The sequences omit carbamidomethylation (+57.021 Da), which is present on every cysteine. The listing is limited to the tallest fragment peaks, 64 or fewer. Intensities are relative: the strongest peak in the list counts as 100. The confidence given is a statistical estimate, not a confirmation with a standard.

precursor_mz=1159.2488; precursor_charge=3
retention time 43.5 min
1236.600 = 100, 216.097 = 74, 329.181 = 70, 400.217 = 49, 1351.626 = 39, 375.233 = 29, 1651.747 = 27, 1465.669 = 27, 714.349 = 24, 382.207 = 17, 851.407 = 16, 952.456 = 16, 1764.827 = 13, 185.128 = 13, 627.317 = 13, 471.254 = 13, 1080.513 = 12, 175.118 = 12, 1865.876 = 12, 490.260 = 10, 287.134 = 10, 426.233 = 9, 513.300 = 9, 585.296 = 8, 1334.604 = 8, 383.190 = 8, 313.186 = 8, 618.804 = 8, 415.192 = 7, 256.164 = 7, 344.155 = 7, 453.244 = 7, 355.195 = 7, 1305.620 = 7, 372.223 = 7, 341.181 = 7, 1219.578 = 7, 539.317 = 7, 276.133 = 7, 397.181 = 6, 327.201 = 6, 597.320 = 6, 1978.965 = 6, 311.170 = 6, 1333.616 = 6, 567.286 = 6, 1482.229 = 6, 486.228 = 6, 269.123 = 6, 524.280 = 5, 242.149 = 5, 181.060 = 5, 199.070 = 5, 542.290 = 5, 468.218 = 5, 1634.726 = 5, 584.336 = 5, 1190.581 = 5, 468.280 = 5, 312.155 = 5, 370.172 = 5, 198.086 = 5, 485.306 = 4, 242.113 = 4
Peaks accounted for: 175.118 is y1+, 375.233 is y3+, 490.260 is y4+, 627.317 is y5+, 714.349 is y6+, 851.407 is y7+, 952.456 is y8+, 1080.513 is y9+, 1236.600 is y11+, 618.804 is y11++, 1351.626 is y12+, 1465.669 is y13+, 1651.747 is y14+, 1764.827 is y15+, 1865.876 is y16+, 1978.965 is y17+, 1482.229 is y29++, 216.097 is b2+, 329.181 is b3+, 400.217 is b4+, 513.300 is b5+, 584.336 is b6+, 468.218 is y8-NH3++, 1219.578 is y11-NH3+, 1333.616 is y12-H2O+, 1334.604 is y12-NH3+, 1634.726 is y14-NH3+, 198.086 is b2-H2O+, 199.070 is b2-NH3+, 311.170 is b3-H2O+, 312.155 is b3-NH3+, 382.207 is b4-H2O+, 383.190 is b4-NH3+, 372.223 is a4+, 485.306 is a5+, 185.128 is int(LA), 242.149 is int(QL), 256.164 is int(AIA), 287.134 is int(AAGS), 313.186 is int(QLA), 327.201 is int(AIAA)
Leading candidate: SQLAIAAGSGAAVATDILTLWNN[Deamidated]GVQTHSHDSIR - very high, 99%
PTMs: deamidation on N23 | Formula: C149H239N45O51 | Theoretical neutral mass: 3474.7492 Da | Mass error: -7.1 ppm | Bonds covered: 20 of 33 | From protein: FAD-dependent pyridine nucleotide-disulphide oxidoreductase (Fjoh_0526, A5FMK6) | Residues: 168-201 | Order not shown by the fragments: S1-Q2, A7-I17, G24-V25, S32-I33

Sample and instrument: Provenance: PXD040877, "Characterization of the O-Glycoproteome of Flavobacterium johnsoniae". The sample analysed here came from Flavobacterium johnsoniae UW101. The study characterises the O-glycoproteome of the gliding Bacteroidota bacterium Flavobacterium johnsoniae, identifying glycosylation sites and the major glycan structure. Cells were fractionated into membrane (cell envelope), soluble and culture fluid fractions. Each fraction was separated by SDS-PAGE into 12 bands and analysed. Sample conditions: strain: UW101; material: soluble fraction; extract: SDS-PAGE gel bands, trypsin digest. Cleavage enzyme: trypsin. Mass spectrometer used: Orbitrap Fusion Lumos.